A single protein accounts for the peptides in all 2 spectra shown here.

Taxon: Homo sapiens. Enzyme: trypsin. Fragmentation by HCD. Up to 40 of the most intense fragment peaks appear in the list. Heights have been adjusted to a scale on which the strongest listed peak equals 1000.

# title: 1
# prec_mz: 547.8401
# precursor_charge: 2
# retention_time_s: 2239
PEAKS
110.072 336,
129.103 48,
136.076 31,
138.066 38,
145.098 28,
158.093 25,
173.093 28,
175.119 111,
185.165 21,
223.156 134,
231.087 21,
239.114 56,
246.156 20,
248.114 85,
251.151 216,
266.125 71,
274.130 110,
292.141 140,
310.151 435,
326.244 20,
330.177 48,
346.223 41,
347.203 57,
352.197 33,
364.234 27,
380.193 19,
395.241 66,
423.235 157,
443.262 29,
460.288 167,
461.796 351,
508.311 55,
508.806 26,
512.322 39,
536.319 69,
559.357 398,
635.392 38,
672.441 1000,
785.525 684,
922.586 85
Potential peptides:
1. ATHLLVLTAR | 99%
Ion assignments: 110.07 is immonium H, 145.10 is a(2), 158.09 is y(1)-NH3, 173.09 is b(2), 175.12 is y(1), 223.16 is int(HL-CO), 239.11 is int(TH), 246.16 is y(2), 251.15 is int(HL), 292.14 is b(3)-H2O, 310.15 is b(3), 326.24 is int(LLV), 330.18 is y(3)-NH3, 347.20 is y(3), 352.20 is int(THL), 364.23 is int(HLL), 395.24 is a(4), 423.24 is b(4), 443.26 is y(4)-NH3, 460.29 is y(4), 461.80 is y(8)(2+), 512.32 is y(9)(2+), 536.32 is b(5), 559.36 is y(5), 635.39 is b(6), 672.44 is y(6), 785.53 is y(7), 922.59 is y(8)

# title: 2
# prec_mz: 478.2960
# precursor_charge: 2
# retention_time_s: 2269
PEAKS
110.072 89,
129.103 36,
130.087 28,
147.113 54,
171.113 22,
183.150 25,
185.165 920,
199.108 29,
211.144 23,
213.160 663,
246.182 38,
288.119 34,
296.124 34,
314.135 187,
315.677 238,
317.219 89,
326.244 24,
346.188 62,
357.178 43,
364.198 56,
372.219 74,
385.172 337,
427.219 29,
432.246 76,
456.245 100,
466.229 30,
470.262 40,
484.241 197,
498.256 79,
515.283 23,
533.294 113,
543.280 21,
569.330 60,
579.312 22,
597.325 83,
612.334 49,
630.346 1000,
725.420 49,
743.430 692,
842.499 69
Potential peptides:
1. LVLPTDAVK | 99%
Ion assignments: 129.10 is y(1)-H2O, 130.09 is y(1)-NH3, 147.11 is y(1), 171.11 is int(AV), 183.15 is int(LP-CO), 185.17 is a(2), 199.11 is int(PT), 211.14 is int(LP), 213.16 is b(2), 246.18 is y(2), 288.12 is int(TDA), 296.12 is int(PTD-H2O), 314.14 is int(PTD), 315.68 is y(6)(2+), 317.22 is y(3), 326.24 is b(3), 372.22 is y(7)(2+), 385.17 is int(PTDA), 427.22 is int(LPTD), 432.25 is y(4), 484.24 is int(PTDAV), 515.28 is y(5)-H2O, 533.29 is y(5), 612.33 is y(6)-H2O, 630.35 is y(6), 725.42 is y(7)-H2O, 743.43 is y(7), 842.50 is y(8)

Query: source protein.
Protocadherin alpha-C1 (PCDHAC1, Q9H158).

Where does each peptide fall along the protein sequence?
ATHLLVLTAR (197-206), LVLPTDAVK (623-631).

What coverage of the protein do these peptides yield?
Coverage: 19 of 963 residues, 2%.